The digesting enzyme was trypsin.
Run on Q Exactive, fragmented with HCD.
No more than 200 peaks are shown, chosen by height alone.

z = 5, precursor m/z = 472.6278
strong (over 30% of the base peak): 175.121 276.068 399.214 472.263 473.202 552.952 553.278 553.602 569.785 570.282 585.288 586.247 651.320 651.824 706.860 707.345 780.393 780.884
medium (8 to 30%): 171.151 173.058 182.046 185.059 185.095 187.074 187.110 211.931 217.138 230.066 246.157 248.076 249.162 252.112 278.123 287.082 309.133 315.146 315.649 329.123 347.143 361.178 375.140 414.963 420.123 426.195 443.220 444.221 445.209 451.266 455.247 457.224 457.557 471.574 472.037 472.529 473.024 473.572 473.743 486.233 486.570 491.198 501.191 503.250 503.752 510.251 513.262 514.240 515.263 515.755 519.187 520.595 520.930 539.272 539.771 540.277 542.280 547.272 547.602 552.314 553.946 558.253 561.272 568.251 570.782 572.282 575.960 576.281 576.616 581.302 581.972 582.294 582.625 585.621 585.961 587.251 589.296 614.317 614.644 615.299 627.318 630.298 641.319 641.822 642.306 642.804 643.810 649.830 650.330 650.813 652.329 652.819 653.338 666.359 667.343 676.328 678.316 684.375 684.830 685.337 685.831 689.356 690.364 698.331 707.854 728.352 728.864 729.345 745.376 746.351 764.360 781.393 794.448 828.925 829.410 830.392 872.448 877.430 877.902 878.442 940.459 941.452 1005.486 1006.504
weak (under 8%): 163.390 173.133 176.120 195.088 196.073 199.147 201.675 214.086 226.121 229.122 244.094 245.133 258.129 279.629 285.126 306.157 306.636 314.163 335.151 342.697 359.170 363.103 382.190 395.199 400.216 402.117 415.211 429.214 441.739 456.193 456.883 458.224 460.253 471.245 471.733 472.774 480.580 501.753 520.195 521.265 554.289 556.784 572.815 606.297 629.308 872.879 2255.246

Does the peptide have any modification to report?
Yes; carbamidomethylation on C3.

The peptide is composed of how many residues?
It contains 21 residues.

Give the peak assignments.
y14+++	552.952
y1	175.121
y12++	706.860
y13++	780.393
y3	399.214
y4	514.240
y11++	649.830
b5	519.187
y14++	828.925
y13+++ 13C	520.930
y11-NH3++ 13C	641.822
y13+++	520.595
y9++	503.250
y5	627.318
y11-NH3++	641.319
b4	420.123
y11++ 13C	650.330
y9	1005.486
y16+++	614.317
y15++	872.448
y12-NH3++	698.331
y9++ 13C	503.752
y10++	581.302
b3-H2O	287.082
a5	491.198
y5++	314.163
internal-PSPF	429.214
b5 13C	520.195
y13+++ 13C2	521.265
b4-H2O	402.117
y3-NH3	382.190
y3 13C	400.216

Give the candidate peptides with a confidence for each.
GSC[+57.0215]DVPSPFNHRPGSHLDSHR (99%)

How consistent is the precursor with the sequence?
Using the theoretical m/z of 472.6207, one obtains an error of +15.0 ppm.

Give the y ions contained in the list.
y1, y3, y4, y5, y9, y10, y11, y12, y13, y14, y15 and y16.

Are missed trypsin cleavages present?
Zero missed sites.